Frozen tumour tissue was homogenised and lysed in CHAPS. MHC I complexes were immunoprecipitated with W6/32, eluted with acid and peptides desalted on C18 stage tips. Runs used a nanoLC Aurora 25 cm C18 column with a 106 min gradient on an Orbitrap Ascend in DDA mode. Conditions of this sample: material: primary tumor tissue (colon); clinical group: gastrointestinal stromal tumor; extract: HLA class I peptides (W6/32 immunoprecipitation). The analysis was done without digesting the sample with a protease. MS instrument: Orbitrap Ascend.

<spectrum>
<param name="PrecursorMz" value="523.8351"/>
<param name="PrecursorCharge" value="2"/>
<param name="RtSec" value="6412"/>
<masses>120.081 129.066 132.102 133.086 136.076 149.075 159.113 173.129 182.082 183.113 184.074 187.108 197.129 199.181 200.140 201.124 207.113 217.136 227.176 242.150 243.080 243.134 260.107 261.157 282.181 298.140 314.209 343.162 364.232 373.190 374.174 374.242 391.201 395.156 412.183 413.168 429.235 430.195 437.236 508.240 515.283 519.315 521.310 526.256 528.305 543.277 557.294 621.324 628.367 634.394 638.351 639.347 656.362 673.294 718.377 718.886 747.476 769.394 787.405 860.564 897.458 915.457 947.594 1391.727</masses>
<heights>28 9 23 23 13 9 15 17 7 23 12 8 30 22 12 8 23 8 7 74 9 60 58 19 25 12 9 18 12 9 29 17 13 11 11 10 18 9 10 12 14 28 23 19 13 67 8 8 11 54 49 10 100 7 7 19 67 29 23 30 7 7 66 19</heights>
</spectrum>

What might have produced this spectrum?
{"VSIILFLNK": "90%"}

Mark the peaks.
120.081  imm. F
159.113  a2
187.108  b2
261.157  y2
282.181  b3-H2O
314.209  internal SII
374.242  y3
521.310  y4
634.394  y5
747.476  y6
860.564  y7
947.594  y8
Probably co-isolated: QVDSLIMQI, charge 2, m/z 523.78; its peaks: y1 132.102, b3 343.162, y3 391.201, b4 430.195, b5 543.277, b6 656.362, b7 787.405, b8 915.457